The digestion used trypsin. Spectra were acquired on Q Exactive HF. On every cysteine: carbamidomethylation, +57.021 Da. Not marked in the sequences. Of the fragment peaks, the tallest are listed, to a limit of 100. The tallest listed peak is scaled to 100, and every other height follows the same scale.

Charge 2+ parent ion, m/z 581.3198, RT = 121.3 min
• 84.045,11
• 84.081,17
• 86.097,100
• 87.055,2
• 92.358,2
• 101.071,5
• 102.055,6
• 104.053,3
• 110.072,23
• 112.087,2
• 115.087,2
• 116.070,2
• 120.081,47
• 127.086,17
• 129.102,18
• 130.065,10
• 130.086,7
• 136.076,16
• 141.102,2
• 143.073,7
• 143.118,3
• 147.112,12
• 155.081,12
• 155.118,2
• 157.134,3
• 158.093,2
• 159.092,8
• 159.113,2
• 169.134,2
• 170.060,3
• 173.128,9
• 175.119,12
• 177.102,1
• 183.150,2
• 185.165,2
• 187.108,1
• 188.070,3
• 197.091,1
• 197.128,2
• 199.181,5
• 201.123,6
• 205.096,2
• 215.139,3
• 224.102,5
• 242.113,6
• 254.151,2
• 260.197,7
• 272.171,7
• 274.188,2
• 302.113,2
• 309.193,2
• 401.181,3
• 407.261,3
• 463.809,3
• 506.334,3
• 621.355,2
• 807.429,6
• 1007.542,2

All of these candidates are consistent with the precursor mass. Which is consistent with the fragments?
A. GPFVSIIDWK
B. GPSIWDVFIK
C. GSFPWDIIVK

Pick B, GPSIWDVFIK. b and y ions that find a matching peak: 3 for A, 9 for B and 1 for C.

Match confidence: 99%
Annotated peaks: 84.08 (imm(K-NH3)) | 86.10 (imm(L/I)) | 120.08 (imm(F)) | 127.09 (a2) | 129.10 (y1-H2O) | 130.09 (y1-NH3) | 147.11 (y1) | 155.08 (b2) | 159.09 (imm(W)) | 173.13 (SI-CO internal) | 201.12 (SI internal) | 224.10 (b3-H2O) | 242.11 (b3) | 260.20 (y2) | 302.11 (WD internal) | 401.18 (WDV internal) | 407.26 (y3) | 506.33 (y4) | 621.36 (y5) | 807.43 (y6) | 1007.54 (y8)